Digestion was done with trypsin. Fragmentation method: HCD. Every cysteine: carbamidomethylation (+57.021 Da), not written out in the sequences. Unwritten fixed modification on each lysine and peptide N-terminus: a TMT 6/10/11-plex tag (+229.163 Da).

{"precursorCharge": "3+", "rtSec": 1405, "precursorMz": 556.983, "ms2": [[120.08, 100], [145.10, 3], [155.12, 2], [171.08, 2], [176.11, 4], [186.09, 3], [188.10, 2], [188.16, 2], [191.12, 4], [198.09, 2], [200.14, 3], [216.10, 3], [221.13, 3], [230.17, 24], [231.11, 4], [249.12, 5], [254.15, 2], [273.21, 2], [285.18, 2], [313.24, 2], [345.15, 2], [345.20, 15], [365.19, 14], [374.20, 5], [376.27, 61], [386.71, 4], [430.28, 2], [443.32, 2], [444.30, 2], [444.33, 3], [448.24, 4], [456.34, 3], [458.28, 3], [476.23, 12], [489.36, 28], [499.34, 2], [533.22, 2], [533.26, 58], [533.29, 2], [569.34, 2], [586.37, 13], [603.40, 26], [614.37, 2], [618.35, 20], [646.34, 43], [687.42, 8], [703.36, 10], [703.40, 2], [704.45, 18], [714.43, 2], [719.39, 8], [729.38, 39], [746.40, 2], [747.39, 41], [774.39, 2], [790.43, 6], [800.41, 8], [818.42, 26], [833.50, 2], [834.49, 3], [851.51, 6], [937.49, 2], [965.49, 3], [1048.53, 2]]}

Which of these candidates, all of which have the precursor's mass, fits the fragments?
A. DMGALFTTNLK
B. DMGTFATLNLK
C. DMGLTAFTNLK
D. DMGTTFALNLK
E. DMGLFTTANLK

The peptide is DMGLTAFTNLK (C). Matches among the b and y ions: 8 for A, 6 for B, 12 for C, 6 for D and 7 for E.

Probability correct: 99%
Explained peaks: Imm-F (120.08), int. TN-CO (188.10), int. TN-H2O (198.09), int. TN (216.10), int. FT-CO (221.13), tag ion (230.17), int. FT-H2O (231.11), int. FT (249.12), b(1) (345.20), y(1) (376.27), a(2) (448.24), b(2) (476.23), y(2) (489.36), b(3) (533.26), y(3)-NH3 (586.37), y(3) (603.40), a(4) (618.35), b(4) (646.34), y(4)-NH3 (687.42), y(4) (704.45), a(5) (719.39), b(5)-H2O (729.38), b(5) (747.39), a(6) (790.43), b(6)-H2O (800.41), b(6) (818.42), y(5)-H2O (833.50), y(5)-NH3 (834.49), y(5) (851.51), a(7) (937.49), b(7) (965.49), b(8)-H2O (1048.53)